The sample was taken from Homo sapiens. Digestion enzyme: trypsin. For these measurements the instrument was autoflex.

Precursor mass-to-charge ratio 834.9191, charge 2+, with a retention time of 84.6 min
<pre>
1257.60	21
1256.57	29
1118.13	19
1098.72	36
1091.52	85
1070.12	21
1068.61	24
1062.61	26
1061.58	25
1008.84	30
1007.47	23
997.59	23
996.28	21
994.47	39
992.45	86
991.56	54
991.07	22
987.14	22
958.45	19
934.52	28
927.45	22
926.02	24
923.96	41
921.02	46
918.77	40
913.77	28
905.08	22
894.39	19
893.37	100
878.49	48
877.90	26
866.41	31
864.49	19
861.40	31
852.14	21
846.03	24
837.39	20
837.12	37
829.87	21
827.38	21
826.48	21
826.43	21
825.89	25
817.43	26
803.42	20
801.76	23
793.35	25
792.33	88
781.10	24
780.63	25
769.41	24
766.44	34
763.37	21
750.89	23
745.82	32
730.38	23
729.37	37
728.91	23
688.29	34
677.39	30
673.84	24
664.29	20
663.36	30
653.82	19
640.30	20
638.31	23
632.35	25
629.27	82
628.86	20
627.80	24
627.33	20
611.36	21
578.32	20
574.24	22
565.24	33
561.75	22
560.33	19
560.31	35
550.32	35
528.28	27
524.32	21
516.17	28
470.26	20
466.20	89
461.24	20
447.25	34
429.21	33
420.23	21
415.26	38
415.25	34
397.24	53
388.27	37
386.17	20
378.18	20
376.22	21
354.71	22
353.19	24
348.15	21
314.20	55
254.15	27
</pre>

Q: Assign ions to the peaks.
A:
893.37	y(6)
466.20	y(3)
792.33	y(5)
992.45	y(7)
1091.52	y(8)
629.27	y(4)
314.20	b(3)
397.24	b(4)-18
550.32	a(5)
560.31	b(5)-18
415.25	b(4)
565.24	int(TYYH)
677.39	b(6)
627.80	y(9)^2
578.32	b(5)

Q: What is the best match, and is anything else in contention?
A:
  SIITYVVTYYHYF 0.99

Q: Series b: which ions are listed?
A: b3, b4, b5 and b6.

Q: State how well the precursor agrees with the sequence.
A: Calculated m/z: 834.9190; error: +0.1 ppm.

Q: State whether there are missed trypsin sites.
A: Missed cleavages: none.

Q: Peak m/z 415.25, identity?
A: The signal at m/z 415.25 is annotated b(4): the first 4 residues (SIIT), charge 1+.